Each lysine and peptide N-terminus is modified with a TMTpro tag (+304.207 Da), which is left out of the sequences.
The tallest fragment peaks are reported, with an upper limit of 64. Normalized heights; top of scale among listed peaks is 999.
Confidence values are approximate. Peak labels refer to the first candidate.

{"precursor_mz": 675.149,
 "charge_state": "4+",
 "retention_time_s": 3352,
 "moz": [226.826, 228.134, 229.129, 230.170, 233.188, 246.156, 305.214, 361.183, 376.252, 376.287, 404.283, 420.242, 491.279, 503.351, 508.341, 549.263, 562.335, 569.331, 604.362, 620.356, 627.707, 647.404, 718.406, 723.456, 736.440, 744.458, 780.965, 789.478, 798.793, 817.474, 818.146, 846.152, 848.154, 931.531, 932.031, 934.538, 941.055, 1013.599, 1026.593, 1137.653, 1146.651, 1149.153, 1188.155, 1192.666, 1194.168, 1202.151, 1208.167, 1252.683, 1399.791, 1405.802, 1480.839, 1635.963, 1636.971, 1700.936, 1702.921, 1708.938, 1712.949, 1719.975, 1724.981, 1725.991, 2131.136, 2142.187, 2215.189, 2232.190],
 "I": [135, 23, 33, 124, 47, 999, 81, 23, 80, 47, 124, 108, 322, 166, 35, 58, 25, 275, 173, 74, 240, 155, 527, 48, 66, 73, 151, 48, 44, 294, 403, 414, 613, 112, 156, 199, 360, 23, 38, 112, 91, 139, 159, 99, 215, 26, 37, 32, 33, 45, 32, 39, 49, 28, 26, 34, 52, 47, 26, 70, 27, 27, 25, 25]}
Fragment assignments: 246.156 -> y2 +AR; 361.183 -> y3 +D; 549.263 -> y5 +TS; 1137.653 -> y8 +GKV; 569.331 -> y8^2+; 1252.683 -> y9 +D; 562.335 -> y10^3+ +K; 941.055 -> y12^2+ +PV; 627.707 -> y12^3+; 736.440 -> y15^3+ +LNV; 376.252 -> b1 +A; 491.279 -> b2 +D; 604.362 -> b3 +L; 718.406 -> b4 +N; 817.474 -> b5 +V; 1013.599 -> b7 +PV; 723.456 -> b8^2+ +K; 780.965 -> b9^2+ +D; 818.146 -> b15^3+; 229.129 -> y2-NH3; 789.478 -> a5; 228.134 -> internal LN; 647.404 -> internal VKD; 744.458 -> internal PVKD; 305.214 -> cleaved tag
Best hit: ADLNVPVKDGKVTSDAR - confident
Modifications: only the fixed ones; Theoretical neutral mass: 2696.5643 Da; Intensity explained: 55%; Bond coverage: 11 of 16; Precursor neutral mass: 2696.567 Da; Order not fixed by the main ion series: P6-V7, G10-V12, T13-S14, A16-R17

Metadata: Proteolytic enzyme: trypsin. Tandem mass spectra were obtained on Orbitrap Fusion Lumos.